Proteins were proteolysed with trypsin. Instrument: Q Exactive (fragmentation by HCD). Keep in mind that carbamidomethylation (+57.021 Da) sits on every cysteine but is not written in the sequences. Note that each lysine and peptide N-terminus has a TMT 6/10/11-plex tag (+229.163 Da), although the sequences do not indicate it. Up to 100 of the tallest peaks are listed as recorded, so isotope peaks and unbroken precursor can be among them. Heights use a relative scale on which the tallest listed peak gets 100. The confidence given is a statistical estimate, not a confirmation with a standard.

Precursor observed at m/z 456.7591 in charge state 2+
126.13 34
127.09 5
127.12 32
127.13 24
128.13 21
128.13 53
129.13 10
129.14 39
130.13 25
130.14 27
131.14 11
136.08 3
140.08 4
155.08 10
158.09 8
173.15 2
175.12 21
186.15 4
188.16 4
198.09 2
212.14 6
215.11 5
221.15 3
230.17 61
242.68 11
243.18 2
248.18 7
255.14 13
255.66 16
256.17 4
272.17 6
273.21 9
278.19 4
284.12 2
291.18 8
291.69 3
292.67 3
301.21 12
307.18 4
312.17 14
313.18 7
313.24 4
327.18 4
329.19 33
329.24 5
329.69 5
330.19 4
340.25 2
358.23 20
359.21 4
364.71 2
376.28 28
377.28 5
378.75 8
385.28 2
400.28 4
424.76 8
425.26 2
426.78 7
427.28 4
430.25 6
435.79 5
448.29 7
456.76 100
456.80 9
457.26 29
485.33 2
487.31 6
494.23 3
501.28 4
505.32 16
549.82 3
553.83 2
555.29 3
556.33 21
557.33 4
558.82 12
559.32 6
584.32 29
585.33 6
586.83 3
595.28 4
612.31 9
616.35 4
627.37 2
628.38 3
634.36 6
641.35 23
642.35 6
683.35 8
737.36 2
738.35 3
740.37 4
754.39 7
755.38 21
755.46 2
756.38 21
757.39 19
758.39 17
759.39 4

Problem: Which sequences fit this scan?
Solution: AEGPGPR
Est. probability: 90%
Runners-up: none in contention

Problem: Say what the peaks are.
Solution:
- y(1), 175.12
- y(2), 272.17
- y(3), 329.19
- y(6), 612.31
- b(1), 301.21
- b(2), 430.25
- b(4), 584.32
- b(5), 641.35
- y(1)-NH3, 158.09
- y(2)-NH3, 255.14
- y(3)-NH3, 312.17
- y(6)-NH3, 595.28
- a(1), 273.21
- a(4), 556.33
- prec++, 456.76
- EGP internal, 284.12
- whole tag, 230.17
- reporter ion, 126.13
- reporter ion, 127.12
- reporter ion, 127.13
- reporter ion, 128.13
- reporter ion, 128.13
- reporter ion, 129.13
- reporter ion, 129.14
- reporter ion, 130.13
- reporter ion, 130.14
- reporter ion, 131.14
- y(3) isotope, 330.19
- prec++ isotope, 457.26
- a(4) isotope, 557.33
- b(4) isotope, 585.33
- b(5) isotope, 642.35

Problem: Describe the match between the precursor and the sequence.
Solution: From the calculated m/z, 456.7587, an error of +1.0 ppm follows.

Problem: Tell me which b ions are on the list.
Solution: b1, b2, b4 and b5.

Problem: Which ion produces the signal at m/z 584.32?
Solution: m/z 584.32 is b(4): the first 4 residues (AEGP), charge 1+.